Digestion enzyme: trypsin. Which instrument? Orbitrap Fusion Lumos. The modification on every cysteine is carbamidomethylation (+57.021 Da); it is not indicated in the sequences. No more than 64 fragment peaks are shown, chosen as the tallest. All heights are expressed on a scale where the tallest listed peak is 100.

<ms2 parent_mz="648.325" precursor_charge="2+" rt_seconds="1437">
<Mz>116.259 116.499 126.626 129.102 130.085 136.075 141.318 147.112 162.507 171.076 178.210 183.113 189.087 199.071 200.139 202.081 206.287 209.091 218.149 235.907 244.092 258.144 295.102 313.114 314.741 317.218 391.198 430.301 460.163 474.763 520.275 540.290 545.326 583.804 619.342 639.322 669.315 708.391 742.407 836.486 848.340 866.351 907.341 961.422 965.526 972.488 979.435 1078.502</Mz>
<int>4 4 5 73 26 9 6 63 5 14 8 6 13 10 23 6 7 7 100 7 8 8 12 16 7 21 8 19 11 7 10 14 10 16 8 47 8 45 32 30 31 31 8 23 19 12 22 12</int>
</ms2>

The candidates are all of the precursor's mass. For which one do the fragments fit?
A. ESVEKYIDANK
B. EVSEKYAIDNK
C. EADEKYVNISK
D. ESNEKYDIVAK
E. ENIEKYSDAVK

Pick D, ESNEKYDIVAK.

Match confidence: 0.99
Assigned peaks: 147.11 y1; 218.15 y2; 317.22 y3; 430.30 y4; 545.33 y5; 708.39 y6; 836.49 y7; 965.53 y8; 540.29 y9(2+); 583.80 y10(2+); 460.16 b4; 866.35 b7; 979.44 b8; 1078.50 b9; 129.10 y1-H2O; 130.09 y1-NH3; 200.14 y2-H2O; 199.07 b2-H2O; 313.11 b3-H2O; 848.34 b7-H2O; 961.42 b8-H2O; 189.09 a2; 639.32 precursor-H2O(2+); 202.08 internal SN; 244.09 internal NE; 258.14 internal EK; 520.28 internal KYDI; 136.08 imm Y